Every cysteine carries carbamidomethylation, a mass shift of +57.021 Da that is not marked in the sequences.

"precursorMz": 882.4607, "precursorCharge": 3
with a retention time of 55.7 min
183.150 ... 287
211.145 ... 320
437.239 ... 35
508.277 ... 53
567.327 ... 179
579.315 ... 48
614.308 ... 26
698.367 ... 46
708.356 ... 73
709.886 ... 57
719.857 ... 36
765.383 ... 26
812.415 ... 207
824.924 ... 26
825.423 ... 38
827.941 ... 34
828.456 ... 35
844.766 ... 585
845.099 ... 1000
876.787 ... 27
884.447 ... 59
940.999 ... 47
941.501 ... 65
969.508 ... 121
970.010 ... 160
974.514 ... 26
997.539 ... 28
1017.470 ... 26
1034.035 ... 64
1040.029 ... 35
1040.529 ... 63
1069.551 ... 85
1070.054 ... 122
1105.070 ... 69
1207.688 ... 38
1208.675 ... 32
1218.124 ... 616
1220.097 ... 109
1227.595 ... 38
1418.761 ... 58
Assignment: LPPEAAEGPEVHPNPLLWMPPPTR
Confidence in the match: 98%
Mods: none; Molecular formula: C122H185N31O33S; Explained intensity: 96%; Cleavages seen: 14 of 23; Protein: Coiled-coil domain-containing protein 120 (CCDC120, Q96HB5); Residues: 518-541; Protein's organism: Homo sapiens; Observed mass: 2644.360 Da
Fragment ions:
- 567.327: y5
- 698.367: y6
- 884.447: y7
- 997.539: y8
- 1207.688: y10
- 1418.761: y12
- 709.886: y12²⁺
- 827.941: y14²⁺
- 940.999: y16²⁺
- 969.508: y17²⁺
- 1034.035: y18²⁺
- 1069.551: y19²⁺
- 1105.070: y20²⁺
- 1218.124: y22²⁺
- 812.415: y22³⁺
- 844.766: y23³⁺
- 211.145: b2
- 437.239: b4
- 508.277: b5
- 579.315: b6
- 708.356: b7
- 765.383: b8
- 1227.595: b12
- 614.308: b12²⁺
- 719.857: b14²⁺
- 824.924: b16²⁺
- 974.514: b18²⁺
- 1040.029: b19²⁺
- 183.150: a2
- 876.787: p-NH3³⁺
- 825.423: b16²⁺+i
- 845.099: y23³⁺+i
- 941.501: y16²⁺+i
- 970.010: y17²⁺+i
- 1040.529: b19²⁺+i
- 1070.054: y19²⁺+i

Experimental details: Organism: Homo sapiens. Fragmented by HCD.